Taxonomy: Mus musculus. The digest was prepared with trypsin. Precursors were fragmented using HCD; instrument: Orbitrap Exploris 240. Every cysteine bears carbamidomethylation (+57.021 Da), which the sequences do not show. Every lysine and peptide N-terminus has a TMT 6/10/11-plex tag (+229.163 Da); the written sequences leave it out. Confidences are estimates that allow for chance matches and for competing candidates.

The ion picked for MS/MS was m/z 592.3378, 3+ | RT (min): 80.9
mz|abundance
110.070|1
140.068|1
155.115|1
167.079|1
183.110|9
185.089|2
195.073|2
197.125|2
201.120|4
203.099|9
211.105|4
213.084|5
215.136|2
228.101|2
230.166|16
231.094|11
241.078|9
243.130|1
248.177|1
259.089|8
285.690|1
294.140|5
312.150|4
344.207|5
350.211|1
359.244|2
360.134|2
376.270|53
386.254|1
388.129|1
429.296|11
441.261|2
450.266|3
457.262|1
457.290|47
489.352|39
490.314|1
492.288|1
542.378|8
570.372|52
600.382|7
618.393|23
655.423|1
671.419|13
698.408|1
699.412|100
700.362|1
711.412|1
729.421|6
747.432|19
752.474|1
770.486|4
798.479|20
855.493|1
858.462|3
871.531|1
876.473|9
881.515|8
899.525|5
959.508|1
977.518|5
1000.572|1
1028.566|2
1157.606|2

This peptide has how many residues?
12 residues long.

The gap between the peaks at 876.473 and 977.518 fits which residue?
The separation is 101.045, consistent with threonine (T) at residue mass 101.048.

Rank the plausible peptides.
GGLIEVTEEELK 0.99

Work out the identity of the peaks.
{"699.412": "b5", "376.270": "y1", "570.372": "b4", "457.290": "b3", "489.352": "y2", "618.393": "y3", "798.479": "b6", "747.432": "y4", "230.166": "tag ion", "671.419": "a5", "231.094": "int(TE)", "429.296": "a3", "241.078": "int(EE-H2O)", "876.473": "y5", "203.099": "int(TE-CO)", "183.110": "int(VT-H2O)", "881.515": "b7-H2O", "542.378": "a4", "259.089": "int(EE)", "600.382": "y3-H2O", "729.421": "y4-H2O", "977.518": "y6", "899.525": "b7", "213.084": "int(TE-H2O)", "344.207": "b2", "770.486": "a6", "201.120": "int(VT)", "858.462": "y5-H2O", "360.134": "int(TEE)", "1028.566": "b8", "1157.606": "b9", "359.244": "y1-NH3", "215.136": "int(IE-CO)", "243.130": "int(IE)", "1000.572": "a8", "388.129": "int(EEE)", "959.508": "y6-H2O", "871.531": "a7"}

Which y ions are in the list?
y1, y2, y3, y4, y5 and y6.

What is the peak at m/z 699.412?
m/z 699.412, ion b5, the first 5 residues (GGLIE), charge 1+.